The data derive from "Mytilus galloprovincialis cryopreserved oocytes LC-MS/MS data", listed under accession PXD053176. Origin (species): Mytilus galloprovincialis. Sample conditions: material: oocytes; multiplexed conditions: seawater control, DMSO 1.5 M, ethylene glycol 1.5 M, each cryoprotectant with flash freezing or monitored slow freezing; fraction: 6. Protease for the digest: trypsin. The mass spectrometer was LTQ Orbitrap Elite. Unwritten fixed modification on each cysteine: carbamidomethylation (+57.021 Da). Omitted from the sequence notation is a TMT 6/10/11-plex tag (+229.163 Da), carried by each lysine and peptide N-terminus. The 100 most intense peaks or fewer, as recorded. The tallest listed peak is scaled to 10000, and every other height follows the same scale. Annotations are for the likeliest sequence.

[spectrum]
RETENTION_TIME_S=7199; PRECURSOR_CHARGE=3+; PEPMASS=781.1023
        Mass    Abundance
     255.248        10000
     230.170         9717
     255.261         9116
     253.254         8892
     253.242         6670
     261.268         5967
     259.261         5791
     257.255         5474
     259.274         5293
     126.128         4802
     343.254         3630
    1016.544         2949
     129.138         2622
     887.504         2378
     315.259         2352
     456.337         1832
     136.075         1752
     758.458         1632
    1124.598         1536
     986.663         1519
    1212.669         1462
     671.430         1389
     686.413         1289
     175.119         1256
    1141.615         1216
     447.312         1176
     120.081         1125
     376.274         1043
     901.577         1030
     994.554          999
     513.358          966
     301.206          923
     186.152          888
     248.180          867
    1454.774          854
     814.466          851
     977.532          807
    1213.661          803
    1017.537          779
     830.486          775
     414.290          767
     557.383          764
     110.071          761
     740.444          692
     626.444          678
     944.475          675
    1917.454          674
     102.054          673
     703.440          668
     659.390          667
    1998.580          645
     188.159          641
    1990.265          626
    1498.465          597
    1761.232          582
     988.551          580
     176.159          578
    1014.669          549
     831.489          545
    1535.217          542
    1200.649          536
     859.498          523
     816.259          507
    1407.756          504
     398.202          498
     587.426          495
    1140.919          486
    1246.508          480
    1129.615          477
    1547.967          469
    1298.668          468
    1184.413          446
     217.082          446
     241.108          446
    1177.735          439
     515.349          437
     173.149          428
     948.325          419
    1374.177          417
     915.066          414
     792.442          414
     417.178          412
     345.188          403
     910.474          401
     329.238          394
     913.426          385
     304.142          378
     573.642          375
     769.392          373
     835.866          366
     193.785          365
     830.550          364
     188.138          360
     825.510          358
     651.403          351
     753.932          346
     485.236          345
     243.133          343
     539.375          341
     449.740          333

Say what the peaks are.
230.170 (whole tag) | 126.128 (reporter) | 343.254 (b1) | 1016.544 (b7) | 129.138 (reporter) | 887.504 (b6) | 315.259 (a1) | 456.337 (b2) | 136.075 (imm Y) | 758.458 (b5) | 1124.598 (y7-17) | 1212.669 (y8) | 671.430 (b4) | 686.413 (y4-17) | 175.119 (y1) | 1141.615 (y7) | 120.081 (imm F) | 994.554 (y6) | 1454.774 (y10) | 814.466 (y5-17) | 977.532 (y6-17) | 557.383 (b3) | 740.444 (b5-18) | 102.054 (imm E) | 703.440 (y4) | 988.551 (a7) | 1200.649 (b9) | 1129.615 (b8) | 515.349 (y2-17) | 539.375 (b3-18)

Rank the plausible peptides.
LITNSEEIAFYQGNKR
Confidence: 0.99
Lower-ranked matches: none in contention